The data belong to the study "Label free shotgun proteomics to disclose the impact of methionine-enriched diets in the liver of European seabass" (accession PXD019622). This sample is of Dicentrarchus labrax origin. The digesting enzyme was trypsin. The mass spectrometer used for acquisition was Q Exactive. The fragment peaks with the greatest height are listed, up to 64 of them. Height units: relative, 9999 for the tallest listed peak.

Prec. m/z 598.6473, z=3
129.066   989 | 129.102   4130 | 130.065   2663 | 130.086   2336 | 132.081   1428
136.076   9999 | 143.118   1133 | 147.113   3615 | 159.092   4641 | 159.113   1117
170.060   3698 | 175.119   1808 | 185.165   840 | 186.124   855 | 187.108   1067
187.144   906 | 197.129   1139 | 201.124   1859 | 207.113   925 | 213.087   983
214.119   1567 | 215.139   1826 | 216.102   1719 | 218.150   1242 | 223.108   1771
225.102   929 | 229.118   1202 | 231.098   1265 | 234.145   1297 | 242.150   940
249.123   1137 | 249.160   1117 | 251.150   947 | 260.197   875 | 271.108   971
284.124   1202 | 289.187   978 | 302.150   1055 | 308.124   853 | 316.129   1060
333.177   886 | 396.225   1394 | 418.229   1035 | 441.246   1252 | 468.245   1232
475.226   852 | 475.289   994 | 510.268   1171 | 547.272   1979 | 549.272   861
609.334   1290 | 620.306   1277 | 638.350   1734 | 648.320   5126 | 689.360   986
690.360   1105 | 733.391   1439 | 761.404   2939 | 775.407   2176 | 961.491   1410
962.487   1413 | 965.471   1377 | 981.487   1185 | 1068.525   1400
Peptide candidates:
1. AGVNVSVVSGYLTEEAAK [confident]
Mods: none | Calculated monoisotopic mass: 1792.9207 Da | Matched intensity: 41%
Assignments:
  129.07 b2
  129.10 y1-H2O
  130.09 y1-NH3
  136.08 imm(Y)
  147.11 y1
  201.12 y2-NH3
  218.15 y2
  289.19 y3
  308.12 internal SGY
  418.23 y4
  441.25 b5
  510.27 b6-H2O
  547.27 y5
  609.33 b7-H2O
  648.32 y6
  761.40 y7
  981.49 y9
  1068.53 y10